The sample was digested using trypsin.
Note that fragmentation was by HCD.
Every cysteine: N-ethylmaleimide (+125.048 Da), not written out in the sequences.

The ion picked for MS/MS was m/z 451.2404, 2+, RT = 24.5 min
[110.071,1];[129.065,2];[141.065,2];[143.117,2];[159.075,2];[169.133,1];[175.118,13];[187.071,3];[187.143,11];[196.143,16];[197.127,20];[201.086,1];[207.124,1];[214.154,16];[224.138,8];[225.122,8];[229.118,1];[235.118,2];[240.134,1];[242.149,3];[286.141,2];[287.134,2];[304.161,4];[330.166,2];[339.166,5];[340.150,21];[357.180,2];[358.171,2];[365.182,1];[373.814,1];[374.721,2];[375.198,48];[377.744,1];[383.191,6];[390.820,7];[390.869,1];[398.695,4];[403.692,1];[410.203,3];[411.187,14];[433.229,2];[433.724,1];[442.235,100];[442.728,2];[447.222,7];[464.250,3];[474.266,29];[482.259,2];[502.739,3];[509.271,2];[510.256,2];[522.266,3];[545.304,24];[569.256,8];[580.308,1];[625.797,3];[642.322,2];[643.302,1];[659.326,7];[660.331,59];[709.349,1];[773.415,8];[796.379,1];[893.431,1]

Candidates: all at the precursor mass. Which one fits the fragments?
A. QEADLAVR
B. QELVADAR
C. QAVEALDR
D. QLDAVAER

D; QLDAVAER.

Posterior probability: 99%
Ion assignments:
internal DA-CO: 159.075
y(1): 175.118
internal DA: 187.071
internal AE: 201.086
a(2): 214.154
b(2)-H2O: 224.138
b(2)-NH3: 225.122
internal LD: 229.118
b(2): 242.149
internal DAV: 286.141
y(2)-NH3: 287.134
y(2): 304.161
b(3)-H2O: 339.166
b(3)-NH3: 340.150
b(3): 357.180
y(3)-NH3: 358.171
y(3): 375.198
b(4)-H2O: 410.203
b(4)-NH3: 411.187
prec-H2O 2+: 442.235
prec-NH3 2+: 442.728
y(4): 474.266
b(5)-H2O: 509.271
b(5)-NH3: 510.256
y(5): 545.304
b(6)-H2O: 580.308
y(6)-H2O: 642.322
y(6)-NH3: 643.302
y(6): 660.331
b(7)-H2O: 709.349
y(7): 773.415